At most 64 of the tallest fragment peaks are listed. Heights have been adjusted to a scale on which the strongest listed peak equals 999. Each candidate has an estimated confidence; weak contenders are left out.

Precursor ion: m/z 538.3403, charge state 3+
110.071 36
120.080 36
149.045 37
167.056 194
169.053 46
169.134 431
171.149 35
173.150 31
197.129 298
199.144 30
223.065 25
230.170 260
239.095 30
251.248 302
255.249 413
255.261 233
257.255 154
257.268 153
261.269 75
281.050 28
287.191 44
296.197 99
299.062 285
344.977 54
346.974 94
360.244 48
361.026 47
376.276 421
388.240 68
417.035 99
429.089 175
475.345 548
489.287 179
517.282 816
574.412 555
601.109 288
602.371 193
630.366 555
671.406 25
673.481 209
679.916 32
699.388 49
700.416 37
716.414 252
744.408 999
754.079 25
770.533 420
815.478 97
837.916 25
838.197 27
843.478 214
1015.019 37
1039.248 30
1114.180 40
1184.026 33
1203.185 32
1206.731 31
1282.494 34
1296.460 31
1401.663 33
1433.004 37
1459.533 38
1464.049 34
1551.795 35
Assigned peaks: 376.276 is y1; 475.345 is y2; 574.412 is y3; 673.481 is y4; 770.533 is y5; 287.191 is b1; 388.240 is b2; 517.282 is b3; 630.366 is b4; 744.408 is b5; 843.478 is b6; 360.244 is a2; 489.287 is a3; 602.371 is a4; 716.414 is a5; 815.478 is a6; 169.134 is int VP-CO; 171.149 is int VV-CO; 197.129 is int VP; 199.144 is int VV; 296.197 is int VPV; 230.170 is tag ion
Call: [TMT6plex]-GTEINVPVVVK[TMT6plex] (confidence 99%)
Modified residues: a TMT 6/10/11-plex tag on the N-terminus and a TMT 6/10/11-plex tag on K11 | Chemical formula: C68[13C]8H131N15[15N]2O20 | Matched intensity: 66% | Cleavages seen: 10 of 10 | Organism: Cyprinodon variegatus | Measured neutral mass: 1611.999 Da | Residues whose order the peaks leave open: none

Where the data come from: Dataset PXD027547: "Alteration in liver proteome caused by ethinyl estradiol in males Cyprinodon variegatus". Sample source (organism): Cyprinodon variegatus. Experimental condition: run type: fraction series; material: liver; sex: male; TMT mix: 5 ethinyl estradiol 100 ng/L pools and 5 solvent control (DMSO) pools; time: 7 days exposure. The enzyme used for digestion was trypsin. Measurements were performed with LTQ Orbitrap Elite as the instrument.